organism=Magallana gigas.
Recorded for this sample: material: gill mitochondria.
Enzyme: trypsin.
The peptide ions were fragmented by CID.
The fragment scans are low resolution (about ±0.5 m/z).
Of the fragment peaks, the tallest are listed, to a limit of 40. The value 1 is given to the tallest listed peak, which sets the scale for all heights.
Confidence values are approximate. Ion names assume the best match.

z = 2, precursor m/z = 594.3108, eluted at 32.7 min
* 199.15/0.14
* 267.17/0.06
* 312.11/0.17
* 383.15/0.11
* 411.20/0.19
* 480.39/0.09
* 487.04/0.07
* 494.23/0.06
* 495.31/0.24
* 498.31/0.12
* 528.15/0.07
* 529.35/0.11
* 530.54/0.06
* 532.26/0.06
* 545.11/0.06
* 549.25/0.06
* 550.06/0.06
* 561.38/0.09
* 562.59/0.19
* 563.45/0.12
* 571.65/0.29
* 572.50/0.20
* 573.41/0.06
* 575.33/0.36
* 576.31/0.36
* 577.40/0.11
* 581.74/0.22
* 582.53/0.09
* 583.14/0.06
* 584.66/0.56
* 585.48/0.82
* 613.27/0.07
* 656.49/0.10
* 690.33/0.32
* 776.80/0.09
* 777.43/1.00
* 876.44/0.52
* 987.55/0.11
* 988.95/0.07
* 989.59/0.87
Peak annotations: [(199.15, "b_2"), (312.11, "b_3"), (383.15, "a_4"), (411.20, "b_4"), (480.39, "b_5-H2O"), (495.31, "y_9^2"), (498.31, "b_5"), (545.11, "y_10^2"), (575.33, "y_5"), (585.48, "precursor-H2O^2"), (613.27, "b_6"), (690.33, "y_6"), (777.43, "y_7"), (876.44, "y_8"), (989.59, "y_9")]
Best hit: VVLVSDPDTDK
Certainty: 99%
Modified residues: none
Molecular formula: C51H86N12O20
Mass error: -0.9 ppm
Bond coverage: 6 of 10
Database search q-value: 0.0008